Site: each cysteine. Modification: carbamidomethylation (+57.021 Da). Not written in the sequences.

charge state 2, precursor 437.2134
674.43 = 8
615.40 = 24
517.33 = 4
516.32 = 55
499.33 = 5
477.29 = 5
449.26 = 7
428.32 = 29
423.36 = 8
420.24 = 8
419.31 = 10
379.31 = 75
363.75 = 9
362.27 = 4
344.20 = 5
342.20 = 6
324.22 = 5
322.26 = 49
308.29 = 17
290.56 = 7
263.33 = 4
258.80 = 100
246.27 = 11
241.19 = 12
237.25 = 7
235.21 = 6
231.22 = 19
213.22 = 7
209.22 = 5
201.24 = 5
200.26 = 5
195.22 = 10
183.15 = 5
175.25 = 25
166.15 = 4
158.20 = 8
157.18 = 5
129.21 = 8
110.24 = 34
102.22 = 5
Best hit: EEVHGFR, probability 0.99
Modifications: none
Precursor mass error: -2.1 ppm
Explained intensity: 78%
Cleavages seen: 5 of 6
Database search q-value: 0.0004
Neutral mass: 872.412 Da
Order taken from the database: none
Fragment matches: [(175.25, "y(1) +R"), (322.26, "y(2) +F"), (379.31, "y(3) +G"), (516.32, "y(4) +H"), (258.80, "y(4)++"), (615.40, "y(5) +V"), (308.29, "y(5)++"), (157.18, "y(1)-H2O"), (158.20, "y(1)-NH3"), (362.27, "y(3)-NH3"), (499.33, "y(4)-NH3"), (363.75, "y(6)-H2O++"), (241.19, "b(2)-H2O"), (477.29, "b(4)-H2O"), (102.22, "a(1)"), (231.22, "a(2)"), (428.32, "precursor-H2O++"), (110.24, "imm(H)"), (517.33, "y(4) M+1")]

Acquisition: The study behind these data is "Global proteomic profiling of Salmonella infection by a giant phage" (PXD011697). Experimental condition: organism: Salmonella enterica serovar Typhimurium; material: cells; medium: M9CA medium with glucose. Digestion protease: trypsin. Acquired on Orbitrap Fusion Lumos. Fragment masses are of low resolution, good to about 0.5 m/z.